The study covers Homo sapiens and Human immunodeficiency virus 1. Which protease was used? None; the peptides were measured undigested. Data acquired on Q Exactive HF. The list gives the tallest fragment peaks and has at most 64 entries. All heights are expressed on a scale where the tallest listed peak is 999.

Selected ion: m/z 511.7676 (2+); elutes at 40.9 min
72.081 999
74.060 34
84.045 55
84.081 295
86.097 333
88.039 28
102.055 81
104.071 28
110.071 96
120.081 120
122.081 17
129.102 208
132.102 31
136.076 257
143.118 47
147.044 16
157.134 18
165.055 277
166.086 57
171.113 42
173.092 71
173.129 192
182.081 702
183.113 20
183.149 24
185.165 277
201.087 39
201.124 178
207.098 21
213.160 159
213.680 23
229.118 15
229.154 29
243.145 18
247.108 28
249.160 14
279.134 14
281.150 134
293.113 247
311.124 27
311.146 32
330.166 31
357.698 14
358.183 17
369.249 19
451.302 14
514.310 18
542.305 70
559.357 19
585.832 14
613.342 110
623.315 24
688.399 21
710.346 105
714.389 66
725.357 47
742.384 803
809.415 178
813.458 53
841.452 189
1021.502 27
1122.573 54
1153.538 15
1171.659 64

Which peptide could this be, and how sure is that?
1) NSRLAAEVY 0.99

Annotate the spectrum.
182.081,y1
281.150,y2
358.183,b3
542.305,b5
613.342,b6
742.384,b7
841.452,b8
725.357,b7-NH3
514.310,a5
714.389,a7
813.458,a8
173.092,int(AE-CO)
201.087,int(AE)
201.124,int(EV-CO)
229.118,int(EV)
72.081,V immonium
84.045,E-H2O immonium
86.097,L/I immonium
102.055,E immonium
136.076,Y immonium

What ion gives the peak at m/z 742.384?
The peak at m/z 742.384 is the ion b7, which here means the first 7 residues (NSRLAAE), charge 1+.